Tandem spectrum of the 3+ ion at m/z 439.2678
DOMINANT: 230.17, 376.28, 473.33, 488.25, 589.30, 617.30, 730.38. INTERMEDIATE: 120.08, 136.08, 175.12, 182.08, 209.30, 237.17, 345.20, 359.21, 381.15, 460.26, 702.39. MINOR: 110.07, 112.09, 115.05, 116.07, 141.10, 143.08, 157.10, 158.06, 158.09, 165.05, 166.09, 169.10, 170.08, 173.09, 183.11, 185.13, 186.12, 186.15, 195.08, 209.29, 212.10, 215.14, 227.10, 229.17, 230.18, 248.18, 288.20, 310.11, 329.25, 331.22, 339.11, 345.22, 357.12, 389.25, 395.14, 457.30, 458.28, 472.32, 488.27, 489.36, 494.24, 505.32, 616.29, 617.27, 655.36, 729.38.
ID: [TMT6plex]-EEELLPK[TMT6plex] 0.95
Modified residues: a TMT 6/10/11-plex tag on the N-terminus and a TMT 6/10/11-plex tag on K7 | Molecular formula: C54[13C]8H104N10[15N]2O18 | Monoisotopic mass: 1314.7801 Da | Mass error: +1.1 ppm | Explained intensity: 69% | Bonds covered: 6 of 6 | Protein's organism: Homo sapiens | Observed mass: 1314.782 Da | Order not fixed by the main ion series: none
Labelled peaks:
230.17 → cleaved tag
237.17 → y(2)(2+)
331.22 → a(1)
359.21 → b(1)
376.28 → y(1)
460.26 → a(2)
473.33 → y(2)
488.25 → b(2)
589.30 → a(3)
617.30 → b(3)
702.39 → a(4)
730.38 → b(4)

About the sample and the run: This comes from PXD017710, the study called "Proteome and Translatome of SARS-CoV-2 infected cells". The sample originates from Homo sapiens. Recorded for this sample: run type: fraction series; material: cells; fraction: 1. The protein sample was treated with trypsin for digestion. Acquisition details: instrument Q Exactive HF, fragmentation HCD.